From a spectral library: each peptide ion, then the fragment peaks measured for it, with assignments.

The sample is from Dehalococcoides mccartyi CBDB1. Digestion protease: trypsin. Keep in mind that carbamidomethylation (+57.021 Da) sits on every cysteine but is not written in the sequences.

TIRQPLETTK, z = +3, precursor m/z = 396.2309
	(499.300, 100.0) b4
	(187.144, 90.0) a2
	(486.778, 61.2) y8²⁺
	(478.251, 56.8) y4
	(460.241, 40.2) y4-H2O
	(147.113, 38.4) y1
	(248.161, 29.4) y2
	(812.410, 27.6)
	(349.209, 25.8) y3
	(129.102, 25.6) y1-H2O
	(130.086, 25.4) y1-NH3
	(159.113, 25.1)
	(543.320, 25.0) y9²⁺
	(371.241, 22.4) b3
	(591.335, 21.5) y5
	(409.231, 20.7)
	(250.154, 18.8) b4²⁺
	(455.197, 18.1)
	(341.224, 17.7)
	(298.680, 16.6) b5²⁺
	(811.408, 15.8)
	(344.698, 15.4) y6²⁺
	(236.156, 15.2)
	(356.128, 14.9)
	(258.145, 14.8)
	(534.808, 14.5) y9-NH3²⁺
	(688.390, 14.2) y6
	(471.305, 13.0) a4
	(624.346, 11.9)
	(481.289, 11.5) b4-H2O
	(187.108, 11.3)
	(276.170, 11.3)
	(442.231, 10.7)
	(284.682, 10.2)
	(256.130, 9.9)
	(725.384, 9.9)
	(522.315, 9.2)
	(230.150, 8.9) y2-H2O
	(215.139, 8.6) b2
	(175.119, 8.5)
Confidence: 99%

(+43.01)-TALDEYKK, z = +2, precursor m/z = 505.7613
	(795.426, 100.0) y6
	(792.389, 92.9)
	(682.341, 89.1) y5
	(484.259, 80.1)
	(866.463, 75.4) y7
	(191.118, 55.9)
	(591.315, 53.6)
	(198.088, 51.3) b2-H2O
	(497.249, 43.5) precursor-NH3²⁺
	(863.428, 31.0)
	(219.113, 30.1)
	(145.097, 27.2)
	(398.216, 24.4) y6²⁺
	(567.314, 23.0) y4
	(173.092, 22.7)
	(433.734, 20.0) y7²⁺
	(457.216, 19.7)
	(263.139, 18.8)
	(438.272, 15.9) y3
	(147.113, 15.3) y1
	(301.059, 14.9)
	(244.166, 14.1)
	(275.208, 14.0) y2
	(705.361, 13.6)
	(299.062, 13.4)
	(370.254, 13.1)
	(129.102, 12.6) y1-H2O
	(331.197, 11.1)
	(145.061, 11.0) b1
	(130.086, 10.3) y1-NH3
	(417.036, 10.0)
	(418.995, 9.5)
	(738.358, 9.3)
	(300.061, 8.7)
	(292.165, 8.4) internal YK
	(369.250, 8.2)
	(496.752, 7.0) precursor-H2O²⁺
	(296.160, 6.5)
	(401.203, 6.5)
	(475.756, 6.1)
Confidence: 90%